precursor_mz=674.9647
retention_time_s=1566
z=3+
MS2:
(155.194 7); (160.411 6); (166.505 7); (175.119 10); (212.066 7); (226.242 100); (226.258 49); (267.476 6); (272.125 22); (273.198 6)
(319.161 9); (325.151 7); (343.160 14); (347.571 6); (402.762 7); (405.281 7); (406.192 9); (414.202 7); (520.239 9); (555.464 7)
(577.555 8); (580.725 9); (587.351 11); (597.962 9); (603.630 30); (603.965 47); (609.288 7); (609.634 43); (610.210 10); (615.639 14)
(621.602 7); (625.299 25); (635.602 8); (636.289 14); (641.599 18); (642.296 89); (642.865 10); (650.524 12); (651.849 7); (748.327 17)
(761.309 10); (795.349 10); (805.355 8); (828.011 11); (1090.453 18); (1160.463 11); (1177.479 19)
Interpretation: AAEAAATM[Oxidation]LSGGNNNNNSN[Deamidated]GK 0.85; else anything else 0.15
Molecular formula: C77H127N27O35S; Precursor error: +0.7 ppm; Matched intensity: 22%; Bond coverage: 9 of 20; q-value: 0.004; Observed mass: 2021.872 Da; Stretches of unproven order: A1-E3, A6-L9, G11-N14, N19-K21
Ion assignments:
b3: 272.125
y3: 319.161
b4-H2O: 325.151
b4: 343.160
y4: 406.192
b5: 414.202
y5: 520.239
y12-NH3++: 580.725
y7: 748.327
y15-NH3++: 761.309
y16++: 805.355
y11: 1090.453
y12-NH3: 1160.463
y12: 1177.479

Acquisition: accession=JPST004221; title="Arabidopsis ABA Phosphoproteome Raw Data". Sample source (organism): Arabidopsis thaliana. Sample details: strain: Col-0; genotype: wild type; material: shoot; treatment: abscisic acid (ABA); dose: 50 µM; time: 90 min; extract: phosphopeptide enrichment (HAMMOC). The proteins had been digested by trypsin. Fragmentation was carried out by HCD, with Q Exactive as the instrument.